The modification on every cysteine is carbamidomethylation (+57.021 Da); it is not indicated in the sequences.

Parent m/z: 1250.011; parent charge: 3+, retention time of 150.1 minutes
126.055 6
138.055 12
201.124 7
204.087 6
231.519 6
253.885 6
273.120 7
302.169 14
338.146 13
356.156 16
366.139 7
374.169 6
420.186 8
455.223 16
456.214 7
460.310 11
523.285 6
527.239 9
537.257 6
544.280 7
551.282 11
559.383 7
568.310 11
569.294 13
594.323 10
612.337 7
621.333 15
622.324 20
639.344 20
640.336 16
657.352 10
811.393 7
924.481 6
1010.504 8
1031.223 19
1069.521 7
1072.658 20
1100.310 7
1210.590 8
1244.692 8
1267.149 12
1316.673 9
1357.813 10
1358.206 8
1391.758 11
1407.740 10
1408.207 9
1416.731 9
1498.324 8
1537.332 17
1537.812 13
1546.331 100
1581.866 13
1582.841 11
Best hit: NGTTVLAPPDVQQQYLSSIQHLLGDGLTELVTVIK (very likely)
Chemical formula: C167H275N43O54
Monoisotopic mass: 3747.0095 Da
Explained intensity: 57%
Bonds covered: 10 of 34
Protein: Peroxisomal biogenesis factor 3 (Pex3, Q9QXY9)
Protein positions: 150-184
Organism: Mus musculus
Order not fixed by the main ion series: N1-T3, V5-L6, P8-D10, V11-L22, G24-D25, G26-L30, T32-K35
Fragment annotation:
  201.12 internal-TV
  273.12 b3
  302.17 internal-TTV
  356.16 b4-H2O
  374.17 b4
  420.19 internal-QQY
  455.22 b5-H2O
  456.21 b5-NH3
  460.31 y4
  559.38 y5
  568.31 b6-H2O
  569.29 b6-NH3
  639.34 b7-H2O
  640.34 b7-NH3
  657.35 b7
  1072.66 y10
  1244.69 y12
  1357.81 y13
  1358.21 b26-H2O++
  1391.76 y25++
  1537.33 y28-H2O++
  1537.81 y28-NH3++
  1546.33 y28++
  1581.87 y29++

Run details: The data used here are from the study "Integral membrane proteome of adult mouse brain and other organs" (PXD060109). The material is from Mus musculus. Recorded for this sample: genotype: wild type; material: bladder; extract: integral membrane fraction (carbonate-extracted); time: adult. Proteolysis was carried out with trypsin.